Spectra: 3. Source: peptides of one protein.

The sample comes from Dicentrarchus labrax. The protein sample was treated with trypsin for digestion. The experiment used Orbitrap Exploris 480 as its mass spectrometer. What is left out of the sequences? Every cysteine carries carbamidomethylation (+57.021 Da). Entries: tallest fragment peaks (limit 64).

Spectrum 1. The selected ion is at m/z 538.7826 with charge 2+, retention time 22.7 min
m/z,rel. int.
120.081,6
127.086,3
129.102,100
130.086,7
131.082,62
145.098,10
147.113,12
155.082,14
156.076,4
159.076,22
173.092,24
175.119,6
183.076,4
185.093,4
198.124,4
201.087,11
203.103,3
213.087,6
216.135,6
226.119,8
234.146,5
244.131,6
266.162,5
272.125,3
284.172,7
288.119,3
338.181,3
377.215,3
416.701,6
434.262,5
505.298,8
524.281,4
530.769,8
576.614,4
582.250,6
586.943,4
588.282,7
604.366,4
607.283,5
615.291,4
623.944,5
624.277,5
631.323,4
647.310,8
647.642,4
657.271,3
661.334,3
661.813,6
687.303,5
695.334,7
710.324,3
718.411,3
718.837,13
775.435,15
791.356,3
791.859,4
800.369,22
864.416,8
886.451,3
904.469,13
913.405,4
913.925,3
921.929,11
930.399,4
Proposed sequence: ATEGNVASLSK (very strong, 99%)
Annotated peaks: y1 = 147.113 | y2 = 234.146 | y4 = 434.262 | y5 = 505.298 | y6 = 604.366 | y7 = 718.411 | y8 = 775.435 | y9 = 904.469 | b2 = 173.092 | y1-H2O = 129.102 | y1-NH3 = 130.086 | y2-H2O = 216.135 | b2-H2O = 155.082 | a2 = 145.098 | internal TEG = 288.119

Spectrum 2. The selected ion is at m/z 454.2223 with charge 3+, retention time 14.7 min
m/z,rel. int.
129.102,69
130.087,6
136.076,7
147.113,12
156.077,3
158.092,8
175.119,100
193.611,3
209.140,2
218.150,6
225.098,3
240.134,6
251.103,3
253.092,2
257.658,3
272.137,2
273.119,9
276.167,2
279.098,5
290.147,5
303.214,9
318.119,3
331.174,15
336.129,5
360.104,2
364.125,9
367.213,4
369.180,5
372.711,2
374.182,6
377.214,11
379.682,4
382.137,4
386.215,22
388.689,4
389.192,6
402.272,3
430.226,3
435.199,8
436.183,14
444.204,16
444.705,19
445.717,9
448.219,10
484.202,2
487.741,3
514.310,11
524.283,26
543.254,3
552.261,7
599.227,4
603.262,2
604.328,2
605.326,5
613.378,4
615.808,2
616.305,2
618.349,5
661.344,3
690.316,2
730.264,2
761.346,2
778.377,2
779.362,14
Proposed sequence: EKEDDMVKPNR (very strong, 99%)
Annotated peaks: y1 = 175.119 | y3 = 386.215 | y3++ = 193.611 | y4 = 514.310 | y4++ = 257.658 | y5 = 613.378 | y6++ = 372.711 | y7++ = 430.226 | y8++ = 487.741 | y9++ = 552.261 | y10++ = 616.305 | y1-NH3 = 158.092 | y2-NH3 = 272.137 | y9-H2O++ = 543.254 | b2-H2O = 240.134 | b3-H2O = 369.180 | b4-H2O = 484.202 | b5-H2O = 599.227 | b6-H2O = 730.264 | p-H2O+++ = 448.219 | internal EDD = 360.104

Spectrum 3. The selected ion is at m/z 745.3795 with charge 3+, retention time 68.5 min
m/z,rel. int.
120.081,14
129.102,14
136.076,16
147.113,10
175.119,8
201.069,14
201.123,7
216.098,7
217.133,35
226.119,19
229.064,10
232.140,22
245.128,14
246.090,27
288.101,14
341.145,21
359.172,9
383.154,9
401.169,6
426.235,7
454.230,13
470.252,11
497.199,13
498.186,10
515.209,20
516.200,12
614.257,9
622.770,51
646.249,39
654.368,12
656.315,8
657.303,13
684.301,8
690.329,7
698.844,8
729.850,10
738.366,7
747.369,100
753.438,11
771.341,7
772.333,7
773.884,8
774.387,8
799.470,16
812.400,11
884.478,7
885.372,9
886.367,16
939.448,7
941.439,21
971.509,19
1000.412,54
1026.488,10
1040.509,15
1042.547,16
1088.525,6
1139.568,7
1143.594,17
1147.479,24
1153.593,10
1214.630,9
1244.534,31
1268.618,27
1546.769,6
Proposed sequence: MSSVGLISGSTATASMVALHTGR (very strong, 99%)
Annotated peaks: y1 = 175.119 | y2 = 232.140 | y4 = 470.252 | y6 = 654.368 | y7 = 753.438 | y8 = 884.478 | y9 = 971.509 | y10 = 1042.547 | y11 = 1143.594 | y12 = 1214.630 | y16 = 1546.769 | y16++ = 773.884 | b2-H2O = 201.069 | b3-H2O = 288.101 | y16++ isotope = 774.387

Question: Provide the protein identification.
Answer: ferroxidase (f5, A0A8C4P120).